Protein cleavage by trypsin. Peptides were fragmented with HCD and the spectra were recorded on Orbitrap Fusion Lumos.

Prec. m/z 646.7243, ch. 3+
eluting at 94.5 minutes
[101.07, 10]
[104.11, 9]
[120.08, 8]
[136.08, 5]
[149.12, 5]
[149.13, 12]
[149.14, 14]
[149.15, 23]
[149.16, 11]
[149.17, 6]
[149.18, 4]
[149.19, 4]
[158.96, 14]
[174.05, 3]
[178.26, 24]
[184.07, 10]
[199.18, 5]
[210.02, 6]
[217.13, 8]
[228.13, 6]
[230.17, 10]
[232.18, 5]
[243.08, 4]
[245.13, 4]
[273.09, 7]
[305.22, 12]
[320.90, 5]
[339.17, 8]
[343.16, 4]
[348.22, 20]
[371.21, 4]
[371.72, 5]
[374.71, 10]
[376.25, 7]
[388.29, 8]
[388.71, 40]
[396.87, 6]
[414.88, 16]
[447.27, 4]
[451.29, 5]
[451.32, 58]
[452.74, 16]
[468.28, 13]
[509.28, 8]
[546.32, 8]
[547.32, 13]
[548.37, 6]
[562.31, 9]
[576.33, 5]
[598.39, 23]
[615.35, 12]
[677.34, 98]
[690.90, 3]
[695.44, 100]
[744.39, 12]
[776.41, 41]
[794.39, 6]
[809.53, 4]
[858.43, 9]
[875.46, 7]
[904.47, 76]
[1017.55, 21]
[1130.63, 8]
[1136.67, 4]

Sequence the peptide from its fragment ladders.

The precursor, m/z 646.7243 with charge state 3+, has neutral mass 1937.151 Da.

Reading from the C-terminal end, the y series starts at water plus a proton (19.018):
y1 451.32: +432.30 = K(+304.21)
y2 598.39: +147.07 = F
y3 695.44: +97.05 = P
The last y ion falls 1242.72 short of MH+, which corresponds to an unread stretch

b series, read from the N-terminus, starting from a proton (1.007):
b1 376.25: +375.24 = A with the terminal +304.21
b? 562.31: +186.06 = perhaps W, or A + D, or E + G (order unknown)
b? 677.34: +115.03 = D
b? 776.41: +99.07 = V
b? 904.47: +128.06 = Q
b? 1017.55: +113.08 = L/I
b? 1130.63: +113.08 = L/I

The complement of y 695.44 lies 113.10 from b 1130.63: L/I

These steps get as far as (+304.21)-A<gap 186.06>DVQLLLPFK(+304.21), leaving the gaps open. Read L as L or I.

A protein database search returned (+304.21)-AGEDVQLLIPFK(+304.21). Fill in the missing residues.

The gap of 186.06 is GE, calculated 186.064.
Calculated mass 1937.148 Da; observed 1937.151 Da.

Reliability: almost certain
Peak identities: 695.44 (y3), 677.34 (b4), 904.47 (b6), 451.32 (y1), 776.41 (b5), 598.39 (y2), 1017.55 (b7), 348.22 (y3++), 305.22 (cleaved tag), 101.07 (imm(Q)), 562.31 (b3), 1130.63 (b8), 217.13 (int. PF-CO), 120.08 (imm(F)), 376.25 (b1), 228.13 (int. VQ), 245.13 (int. PF), 343.16 (int. DVQ)